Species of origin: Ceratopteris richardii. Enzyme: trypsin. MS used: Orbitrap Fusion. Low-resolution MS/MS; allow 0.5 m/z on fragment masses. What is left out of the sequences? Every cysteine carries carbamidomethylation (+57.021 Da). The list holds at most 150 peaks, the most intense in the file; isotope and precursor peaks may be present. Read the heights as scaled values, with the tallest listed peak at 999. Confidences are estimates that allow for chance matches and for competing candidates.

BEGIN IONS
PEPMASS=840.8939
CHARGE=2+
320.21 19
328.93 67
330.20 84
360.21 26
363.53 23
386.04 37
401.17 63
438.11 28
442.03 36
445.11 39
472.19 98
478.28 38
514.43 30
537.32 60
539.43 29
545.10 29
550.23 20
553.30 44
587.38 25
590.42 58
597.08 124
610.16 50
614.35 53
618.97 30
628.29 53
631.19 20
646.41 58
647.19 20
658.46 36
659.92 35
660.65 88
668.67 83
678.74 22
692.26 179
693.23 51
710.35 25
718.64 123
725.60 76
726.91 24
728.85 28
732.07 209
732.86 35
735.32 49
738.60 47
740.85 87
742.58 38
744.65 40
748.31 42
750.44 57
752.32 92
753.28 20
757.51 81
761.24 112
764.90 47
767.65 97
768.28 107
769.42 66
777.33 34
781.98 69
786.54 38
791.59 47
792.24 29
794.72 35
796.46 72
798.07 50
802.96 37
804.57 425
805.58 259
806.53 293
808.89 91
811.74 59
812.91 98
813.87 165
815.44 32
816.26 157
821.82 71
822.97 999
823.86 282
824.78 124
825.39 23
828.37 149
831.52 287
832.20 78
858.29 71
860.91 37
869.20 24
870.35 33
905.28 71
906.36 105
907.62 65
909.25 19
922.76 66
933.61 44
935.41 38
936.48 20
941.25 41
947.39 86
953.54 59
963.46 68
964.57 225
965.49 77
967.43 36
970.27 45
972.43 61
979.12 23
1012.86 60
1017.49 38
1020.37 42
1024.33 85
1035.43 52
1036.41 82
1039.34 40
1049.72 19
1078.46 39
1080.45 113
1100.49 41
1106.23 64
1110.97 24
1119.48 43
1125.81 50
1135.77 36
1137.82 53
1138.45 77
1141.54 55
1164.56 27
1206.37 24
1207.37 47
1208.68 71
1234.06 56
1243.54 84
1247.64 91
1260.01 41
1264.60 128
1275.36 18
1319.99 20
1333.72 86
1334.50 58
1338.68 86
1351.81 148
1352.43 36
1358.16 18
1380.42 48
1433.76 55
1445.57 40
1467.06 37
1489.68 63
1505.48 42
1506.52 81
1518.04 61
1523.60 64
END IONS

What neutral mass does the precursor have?
The m/z less the proton mass (1.00728), all multiplied by 2, is 1679.773 Da.

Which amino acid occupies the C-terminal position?
Lysine [K].

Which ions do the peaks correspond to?
692.26 [y6], 906.36 [y8], 1035.43 [y9], 1264.60 [y11], 1351.81 [y12], 740.85 [y13(2+)], 330.20 [b3], 646.41 [b6], 1247.64 [b11], 1433.76 [b13], 1017.49 [y9-H2O], 732.07 [y13-H2O(2+)], 628.29 [b6-H2O], 858.29 [b8-H2O], 972.43 [b9-NH3], 1100.49 [b10-H2O], 693.23 [y6+i]

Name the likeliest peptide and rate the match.
SIESQTETIEEADTK [near certain, 99%]

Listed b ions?
b3, b6, b11 and b13.

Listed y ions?
y6, y8, y9, y11, y12 and y13.

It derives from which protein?
Beta-glucosidase-like SFR2, chloroplastic (KP509_33G055200, A0A8T2QR11), residues 761 to 775.

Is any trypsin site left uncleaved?
No missed cleavages.